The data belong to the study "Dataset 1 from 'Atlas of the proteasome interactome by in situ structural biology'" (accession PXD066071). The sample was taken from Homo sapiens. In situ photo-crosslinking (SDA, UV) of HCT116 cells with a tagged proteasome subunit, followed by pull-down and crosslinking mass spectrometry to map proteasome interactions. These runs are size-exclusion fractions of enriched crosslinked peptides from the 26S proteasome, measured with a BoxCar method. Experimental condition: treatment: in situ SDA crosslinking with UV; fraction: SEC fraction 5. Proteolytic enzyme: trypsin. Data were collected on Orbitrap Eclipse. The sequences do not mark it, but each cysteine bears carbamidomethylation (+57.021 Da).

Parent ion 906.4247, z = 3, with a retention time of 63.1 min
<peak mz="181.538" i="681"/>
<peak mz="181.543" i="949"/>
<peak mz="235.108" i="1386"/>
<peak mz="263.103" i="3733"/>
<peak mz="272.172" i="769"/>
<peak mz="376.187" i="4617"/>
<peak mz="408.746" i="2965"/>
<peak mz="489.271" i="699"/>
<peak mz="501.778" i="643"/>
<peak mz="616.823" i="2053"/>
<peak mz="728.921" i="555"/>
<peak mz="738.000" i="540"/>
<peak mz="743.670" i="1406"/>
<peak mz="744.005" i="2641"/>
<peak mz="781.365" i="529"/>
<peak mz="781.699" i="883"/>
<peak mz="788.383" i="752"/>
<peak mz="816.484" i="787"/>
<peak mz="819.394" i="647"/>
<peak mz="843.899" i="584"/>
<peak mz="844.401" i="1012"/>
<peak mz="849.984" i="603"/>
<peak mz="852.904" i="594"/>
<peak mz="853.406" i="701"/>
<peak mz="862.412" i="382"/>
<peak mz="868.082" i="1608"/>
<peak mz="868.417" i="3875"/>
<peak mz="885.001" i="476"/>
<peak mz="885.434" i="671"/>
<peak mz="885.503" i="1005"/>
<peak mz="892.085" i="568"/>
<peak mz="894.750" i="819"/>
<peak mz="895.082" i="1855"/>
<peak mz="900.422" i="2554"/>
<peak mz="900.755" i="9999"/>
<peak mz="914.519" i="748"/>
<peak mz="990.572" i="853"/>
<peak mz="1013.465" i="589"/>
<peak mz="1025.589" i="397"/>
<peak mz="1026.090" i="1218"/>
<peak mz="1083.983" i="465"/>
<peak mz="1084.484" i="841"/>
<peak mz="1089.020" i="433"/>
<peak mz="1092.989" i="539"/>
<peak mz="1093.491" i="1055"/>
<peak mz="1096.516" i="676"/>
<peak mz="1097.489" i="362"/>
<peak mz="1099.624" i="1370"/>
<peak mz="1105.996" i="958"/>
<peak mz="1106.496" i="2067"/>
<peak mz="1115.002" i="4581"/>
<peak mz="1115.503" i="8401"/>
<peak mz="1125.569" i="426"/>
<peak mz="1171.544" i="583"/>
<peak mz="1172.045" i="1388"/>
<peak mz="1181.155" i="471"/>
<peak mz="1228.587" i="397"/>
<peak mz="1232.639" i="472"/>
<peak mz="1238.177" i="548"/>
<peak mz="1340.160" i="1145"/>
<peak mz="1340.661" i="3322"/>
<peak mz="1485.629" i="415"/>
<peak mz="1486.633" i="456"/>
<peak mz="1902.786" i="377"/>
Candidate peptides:
* DFLLPFLEEPMDTEADLQFRPR with a calcium ion in place of two protons (+37.947 Da); the site is not settled (confidence 40%)
Precursor neutral mass: 2716.252 Da
Assignments: [(900.76, "precursor-NH3+++"), (1115.50, "y18++ 13C"), (376.19, "b3"), (1115.00, "y18++"), (868.42, "y21+++ 13C"), (263.10, "b2"), (408.75, "y6++"), (900.42, "precursor-H2O+++"), (1106.50, "y18-NH3++"), (616.82, "y10++"), (868.08, "y21+++"), (1172.05, "y19++ 13C"), (235.11, "a2"), (844.40, "y14-H2O++ 13C"), (1106.00, "y18-H2O++"), (781.70, "y19+++ 13C"), (816.48, "y6"), (272.17, "y2"), (788.38, "y13++"), (853.41, "y14++ 13C"), (489.27, "b4"), (501.78, "y8++"), (852.90, "y14++"), (1013.47, "b8"), (843.90, "y14-H2O++"), (1171.54, "y19++"), (781.37, "y19+++"), (1232.64, "y10"), (1486.63, "b12 13C"), (1485.63, "b12")]